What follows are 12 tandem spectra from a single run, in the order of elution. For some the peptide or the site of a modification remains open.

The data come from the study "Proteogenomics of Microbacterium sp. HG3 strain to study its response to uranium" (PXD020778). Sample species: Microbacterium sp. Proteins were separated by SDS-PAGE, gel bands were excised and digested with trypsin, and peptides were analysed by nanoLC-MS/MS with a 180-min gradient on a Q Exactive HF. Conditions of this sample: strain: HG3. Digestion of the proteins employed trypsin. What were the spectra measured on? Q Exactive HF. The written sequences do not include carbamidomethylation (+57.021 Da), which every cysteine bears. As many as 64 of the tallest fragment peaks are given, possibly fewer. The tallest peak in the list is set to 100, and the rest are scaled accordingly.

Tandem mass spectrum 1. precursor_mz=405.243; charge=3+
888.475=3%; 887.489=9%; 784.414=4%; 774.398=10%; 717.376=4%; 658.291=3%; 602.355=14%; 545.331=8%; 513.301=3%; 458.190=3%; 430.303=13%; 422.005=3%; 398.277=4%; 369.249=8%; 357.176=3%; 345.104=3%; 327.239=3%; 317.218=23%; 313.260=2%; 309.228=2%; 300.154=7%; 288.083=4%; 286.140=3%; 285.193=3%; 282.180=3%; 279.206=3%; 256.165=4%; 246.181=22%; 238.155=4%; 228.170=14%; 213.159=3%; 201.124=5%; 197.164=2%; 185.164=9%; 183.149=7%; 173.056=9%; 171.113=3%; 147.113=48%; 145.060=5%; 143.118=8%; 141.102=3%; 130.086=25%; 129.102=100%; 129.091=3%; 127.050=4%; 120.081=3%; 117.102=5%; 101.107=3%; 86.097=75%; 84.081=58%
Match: VKVLGN[Deamidated]GDIAVK (secure, 99%)
Molecular formula: C54H96N14O17
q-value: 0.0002
Peaks accounted for:
imm. K-NH3 84.081
imm. L/I 86.097
imm. K 101.107
y_1-H2O 129.102
y_1-NH3 130.086
internal LG-CO 143.118
internal GN[Deamidated]-CO 145.060
y_1 147.113
internal LG 171.113
internal GN[Deamidated] 173.056
internal VL-CO 185.164
internal VL 213.159
b_2 228.170
y_2 246.181
internal LGN[Deamidated] 286.140
internal N[Deamidated]GD 288.083
internal DIA 300.154
b_3-H2O 309.228
y_3 317.218
b_3 327.239
internal GN[Deamidated]GD 345.104
internal GDIA 357.176
internal KVLG 398.277
y_4 430.303
y_5 545.331
y_6 602.355
y_7 717.376
y_8 774.398
b_8 784.414
y_9 887.489

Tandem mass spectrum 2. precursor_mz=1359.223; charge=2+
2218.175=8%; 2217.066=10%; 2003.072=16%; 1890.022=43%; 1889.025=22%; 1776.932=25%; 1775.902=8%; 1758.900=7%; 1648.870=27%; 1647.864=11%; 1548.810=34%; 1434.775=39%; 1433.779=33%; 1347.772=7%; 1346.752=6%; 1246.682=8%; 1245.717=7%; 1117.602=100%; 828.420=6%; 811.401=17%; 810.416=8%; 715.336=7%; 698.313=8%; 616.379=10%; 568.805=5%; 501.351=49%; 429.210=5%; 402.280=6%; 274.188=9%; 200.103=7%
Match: AQQTANTILQVDSTKPQFEDVKVR isolated at M+1 (probable, 95%)
Molecular formula: C117H194N34O40
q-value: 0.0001
Peaks accounted for:
b_2 200.103
y_2 274.188
y_3 402.280
b_4 429.210
y_4 501.351
y_5 616.379
b_7-NH3 698.313
b_7 715.336
b_8-H2O 810.416
b_8-NH3 811.401
b_8 828.420
y_9 1117.602
y_10 1245.717
y_11 1346.752
y_12 1433.779
y_12 isotope 1434.775
y_13 1548.810
y_14 1647.864
y_14 isotope 1648.870
y_15-NH3 1758.900
y_15 1775.902
y_16 1889.025
y_16 isotope 1890.022

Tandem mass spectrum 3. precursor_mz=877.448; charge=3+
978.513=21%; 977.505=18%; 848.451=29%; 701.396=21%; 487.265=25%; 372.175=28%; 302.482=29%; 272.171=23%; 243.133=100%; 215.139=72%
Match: LEEVDEPRKEWQLEFTIGSAPR isolated at M+1 (probable, 90%)
Molecular formula: C117H181N31O38
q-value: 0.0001
Peaks accounted for:
a_2 215.139
b_2 243.133
y_2 272.171
b_3 372.175
y_5 487.265
y_7 701.396
y_8 848.451
y_9 977.505
y_9 isotope 978.513

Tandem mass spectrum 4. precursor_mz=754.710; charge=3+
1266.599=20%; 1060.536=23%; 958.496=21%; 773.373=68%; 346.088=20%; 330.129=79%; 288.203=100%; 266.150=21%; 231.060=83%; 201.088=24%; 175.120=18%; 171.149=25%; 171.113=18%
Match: DDVLGVFGDPSVTGKPTGDDLR isolated at M+2 (probable, 90%)
Molecular formula: C97H154N26O36
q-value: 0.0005
Peaks accounted for:
internal LG 171.113
y_1 175.120
b_2 231.060
y_2 288.203
b_3 330.129
y_7 773.373
y_9 958.496

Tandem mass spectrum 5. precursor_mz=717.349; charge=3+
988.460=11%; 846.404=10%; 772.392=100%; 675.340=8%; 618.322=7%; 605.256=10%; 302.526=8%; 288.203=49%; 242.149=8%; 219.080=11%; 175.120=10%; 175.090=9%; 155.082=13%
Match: M[Oxidation]ATGEVLGALAMTDPGAGSDLR isolated at M+1 (probable, 90%)
Molecular formula: C88H149N25O33S2
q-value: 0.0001
Peaks accounted for:
b_2-CH4SO 155.082
y_1 175.120
b_2 219.080
internal LGA 242.149
y_2 288.203
b_6 605.256
y_6 618.322
y_7 675.340
y_8 772.392
b_9 846.404
y_10 988.460

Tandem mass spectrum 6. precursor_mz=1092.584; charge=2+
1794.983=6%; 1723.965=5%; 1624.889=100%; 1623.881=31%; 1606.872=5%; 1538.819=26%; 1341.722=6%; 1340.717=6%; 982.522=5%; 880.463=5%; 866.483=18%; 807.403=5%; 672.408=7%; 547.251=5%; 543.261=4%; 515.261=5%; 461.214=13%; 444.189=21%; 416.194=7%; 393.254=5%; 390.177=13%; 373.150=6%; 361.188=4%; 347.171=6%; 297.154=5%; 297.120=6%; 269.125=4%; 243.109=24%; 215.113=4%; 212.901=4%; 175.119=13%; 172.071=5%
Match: NGAFAVPSVFIVDGHPLSSLR isolated at M+1 (probable, 90%)
Molecular formula: C100H155N27O28
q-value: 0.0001
Peaks accounted for:
b_2 172.071
y_1 175.119
a_3 215.113
b_3 243.109
internal GAFA 347.171
b_4-NH3 373.150
b_4 390.177
b_5-NH3 444.189
b_5 461.214
b_6-NH3 543.261
y_6 672.408
y_8 866.483
y_15 1623.881
y_15 isotope 1624.889

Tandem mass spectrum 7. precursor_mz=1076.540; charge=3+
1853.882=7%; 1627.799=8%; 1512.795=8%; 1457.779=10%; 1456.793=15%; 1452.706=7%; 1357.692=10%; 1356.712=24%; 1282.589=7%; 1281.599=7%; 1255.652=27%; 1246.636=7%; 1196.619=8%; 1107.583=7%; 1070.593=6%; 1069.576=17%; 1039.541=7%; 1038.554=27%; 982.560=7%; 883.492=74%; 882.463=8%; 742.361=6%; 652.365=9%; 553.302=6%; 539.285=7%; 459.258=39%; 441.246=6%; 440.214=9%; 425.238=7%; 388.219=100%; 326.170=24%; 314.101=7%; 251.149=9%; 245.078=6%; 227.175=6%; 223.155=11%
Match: IPADGVVTEGVSAVDESMLTGESVPVEVAPGSK isolated at M+1 (probable, 90%)
Molecular formula: C138H228N34O52S
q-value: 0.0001
Peaks accounted for:
internal DE 245.078
internal PVE 326.170
y_4 388.219
internal VPVE 425.238
internal PADGV 440.214
y_5-H2O 441.246
y_5 459.258
internal PADGVV 539.285
b_6 553.302
b_7 652.365
b_9 882.463
y_9 883.492
y_10 982.560
b_11 1038.554
y_11 1069.576
b_12-H2O 1107.583
b_13 1196.619
y_13 1255.652
y_14 1356.712

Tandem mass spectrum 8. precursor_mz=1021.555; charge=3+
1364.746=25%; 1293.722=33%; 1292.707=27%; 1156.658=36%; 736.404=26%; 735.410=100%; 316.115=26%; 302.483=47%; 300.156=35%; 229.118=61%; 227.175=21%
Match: LDAETSGLLILTNDGALAHVLAHPSFGVTK isolated at M+2 (uncertain, 55%)
Peaks accounted for:
internal LL 227.175
b_2 229.118
b_3 300.156
internal DAE 316.115
y_7 735.410
y_12 1292.707

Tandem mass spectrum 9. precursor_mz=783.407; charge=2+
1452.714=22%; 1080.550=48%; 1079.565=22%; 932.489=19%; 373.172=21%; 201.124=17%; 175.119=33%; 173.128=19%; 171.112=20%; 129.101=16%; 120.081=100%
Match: IGSDLFESIEWLR isolated at M+1 (probable, 90%)
Molecular formula: C72H109N17O22
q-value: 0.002
Peaks accounted for:
imm. F 120.081
b_2 171.112
internal SI-CO 173.128
y_1 175.119
internal SI 201.124
b_4 373.172
y_7 932.489
y_8 1079.565

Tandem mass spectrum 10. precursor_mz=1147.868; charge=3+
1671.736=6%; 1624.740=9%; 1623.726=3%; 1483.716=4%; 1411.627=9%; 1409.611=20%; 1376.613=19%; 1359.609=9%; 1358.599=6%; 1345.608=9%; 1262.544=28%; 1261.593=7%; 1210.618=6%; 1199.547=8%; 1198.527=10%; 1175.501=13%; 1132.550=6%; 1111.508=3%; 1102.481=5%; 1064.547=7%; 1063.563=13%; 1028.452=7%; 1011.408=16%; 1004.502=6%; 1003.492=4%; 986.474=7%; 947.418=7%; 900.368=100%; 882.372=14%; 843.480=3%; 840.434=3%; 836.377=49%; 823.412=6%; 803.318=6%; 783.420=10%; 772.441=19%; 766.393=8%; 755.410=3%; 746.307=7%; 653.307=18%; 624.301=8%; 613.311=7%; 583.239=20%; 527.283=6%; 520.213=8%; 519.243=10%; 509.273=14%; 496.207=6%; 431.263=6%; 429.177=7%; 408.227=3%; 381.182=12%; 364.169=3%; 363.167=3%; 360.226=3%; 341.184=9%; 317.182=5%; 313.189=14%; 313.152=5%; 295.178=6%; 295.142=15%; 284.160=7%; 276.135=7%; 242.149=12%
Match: NANEYW[Oxidation]TKDWVNYGTVDGTFYGAPLMANVK isolated at M+1 (outside chance, 25%) or NANEYWTKDW[Oxidation]VNYGTVDGTFYGAPLMANVK isolated at M+1 (outside chance, 25%)
Too few site-determining ions to place the modification firmly.
Peaks accounted for, taking the likeliest candidate:
y_3 360.226
b_4 429.177
y_4 431.263
y_7-NH3 755.410
y_7 772.441
y_8 843.480
b_17-NH3++ 1028.452
y_10 1063.563
b_21-NH3++ 1262.544
y_14 1483.716

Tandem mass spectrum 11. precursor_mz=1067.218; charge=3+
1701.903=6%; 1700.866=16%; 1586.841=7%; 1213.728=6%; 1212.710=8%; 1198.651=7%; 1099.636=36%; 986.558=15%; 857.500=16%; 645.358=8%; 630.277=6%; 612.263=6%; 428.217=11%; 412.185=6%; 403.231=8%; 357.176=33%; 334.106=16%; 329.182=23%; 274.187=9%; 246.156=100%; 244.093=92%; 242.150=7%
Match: DAGLADSVFADEVAAVEALRPLSVQEALDAR isolated at M+1 (uncertain, 60%)
Peaks accounted for:
internal AGL 242.150
b_3 244.093
y_2 246.156
a_4 329.182
b_4 357.176
b_5 428.217
b_7-H2O 612.263
b_7 630.277
y_11 1198.651

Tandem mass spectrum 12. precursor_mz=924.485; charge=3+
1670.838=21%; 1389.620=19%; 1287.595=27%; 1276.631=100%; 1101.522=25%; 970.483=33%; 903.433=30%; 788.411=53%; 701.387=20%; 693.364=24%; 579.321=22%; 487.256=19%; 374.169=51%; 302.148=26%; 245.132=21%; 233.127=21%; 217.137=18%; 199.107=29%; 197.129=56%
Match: MLEILTPGFVPTPVPYLDGWELQR (probable, 90%)
Molecular formula: C131H199N29O35S
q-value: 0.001
Termini: one end was not made by the enzyme
Peaks accounted for:
internal VP 197.129
internal TP 199.107
a_2 217.137
b_2 245.132
internal PGF 302.148
b_3 374.169
b_4 487.256
b_6 701.387
y_6 788.411
y_7 903.433
y_10 1276.631
y_14 1670.838